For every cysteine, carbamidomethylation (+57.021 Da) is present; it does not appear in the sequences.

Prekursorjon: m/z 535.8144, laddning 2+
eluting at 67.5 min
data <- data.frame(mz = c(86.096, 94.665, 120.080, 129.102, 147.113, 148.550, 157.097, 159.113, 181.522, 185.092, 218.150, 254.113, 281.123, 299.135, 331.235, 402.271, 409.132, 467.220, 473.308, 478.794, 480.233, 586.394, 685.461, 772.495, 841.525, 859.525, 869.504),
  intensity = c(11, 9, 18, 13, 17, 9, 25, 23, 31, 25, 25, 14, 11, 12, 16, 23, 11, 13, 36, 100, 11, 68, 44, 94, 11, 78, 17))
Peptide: GGPSSVLAAIAK (almost certain, 99%)
Mods: none | Matched intensity: 80% | Bond coverage: 10 of 11 | From protein: GDT1 family protein (KIW84_061298, A0A9D4W3E5) | Protein positions: 168-179 | Species: Pisum sativum | Order not shown by the fragments: none
Assigned peaks:
- 147.113: y1 +K
- 218.150: y2 +A
- 331.235: y3 +I
- 402.271: y4 +A
- 473.308: y5 +A
- 586.394: y6 +L
- 685.461: y7 +V
- 772.495: y8 +S
- 859.525: y9 +S
- 478.794: y10++ +P
- 299.135: b4
- 129.102: y1-H2O
- 281.123: b4-H2O
- 467.220: b6-H2O
- 157.097: internal PS-CO
- 185.092: internal PS
- 86.096: Imm-L/I

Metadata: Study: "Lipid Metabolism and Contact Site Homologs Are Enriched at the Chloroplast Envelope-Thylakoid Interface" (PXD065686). Sample organism: Lathyrus oleraceus. Sample details: material: chloroplast membrane fraction; extract: sucrose gradient membrane fraction, in-gel tryptic digest. Enzymatic digestion was performed using trypsin. Run on Orbitrap Eclipse.